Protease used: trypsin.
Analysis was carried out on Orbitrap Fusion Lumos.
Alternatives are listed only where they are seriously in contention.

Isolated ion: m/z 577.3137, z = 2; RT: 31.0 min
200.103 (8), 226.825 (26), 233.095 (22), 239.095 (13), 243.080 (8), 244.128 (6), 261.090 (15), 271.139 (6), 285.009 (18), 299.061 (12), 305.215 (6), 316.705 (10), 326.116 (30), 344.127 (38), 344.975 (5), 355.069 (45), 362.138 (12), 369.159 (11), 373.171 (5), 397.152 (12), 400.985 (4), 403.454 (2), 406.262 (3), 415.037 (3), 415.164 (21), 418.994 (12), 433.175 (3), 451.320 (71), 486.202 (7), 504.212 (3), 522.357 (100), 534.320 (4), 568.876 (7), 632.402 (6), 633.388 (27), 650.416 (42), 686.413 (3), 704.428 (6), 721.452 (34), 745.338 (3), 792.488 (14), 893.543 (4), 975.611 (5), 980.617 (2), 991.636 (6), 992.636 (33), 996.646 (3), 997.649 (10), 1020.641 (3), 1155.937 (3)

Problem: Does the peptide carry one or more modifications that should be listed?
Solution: Yes (a TMTpro tag on K8).

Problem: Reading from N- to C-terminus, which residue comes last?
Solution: Lysine [K].

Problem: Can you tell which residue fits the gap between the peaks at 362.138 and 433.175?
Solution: Here the gap is 71.037, a match for alanine (A) with its residue mass of 71.037.

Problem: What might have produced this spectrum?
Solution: EMTAAQAK(+304.21) (confidence 99%)

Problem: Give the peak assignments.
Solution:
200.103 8 AQ internal
226.825 26 unassigned
233.095 22 a2
239.095 13 unassigned
243.080 8 b2-H2O
244.128 6 TAA internal
261.090 15 b2
271.139 6 AAQ internal
285.009 18 unassigned
299.061 12 unassigned
305.215 6 cleaved tag
316.705 10 unassigned
326.116 30 unassigned
344.127 38 b3-H2O
344.975 5 unassigned
355.069 45 unassigned
362.138 12 b3
369.159 11 unassigned
373.171 5 unassigned
397.152 12 unassigned
400.985 4 unassigned
403.454 2 unassigned
406.262 3 unassigned
415.037 3 unassigned
415.164 21 b4-H2O
418.994 12 unassigned
433.175 3 b4
451.320 71 y1
486.202 7 b5-H2O
504.212 3 b5
522.357 100 y2
534.320 4 unassigned
568.876 7 unassigned
632.402 6 y3-H2O
633.388 27 y3-NH3
650.416 42 y3
686.413 3 unassigned
704.428 6 y4-NH3
721.452 34 y4
745.338 3 unassigned
792.488 14 y5
893.543 4 y6
975.611 5 unassigned
980.617 2 unassigned
991.636 6 unassigned
992.636 33 unassigned
996.646 3 unassigned
997.649 10 unassigned
1020.641 3 unassigned
1155.937 3 unassigned

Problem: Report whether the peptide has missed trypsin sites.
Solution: None were missed.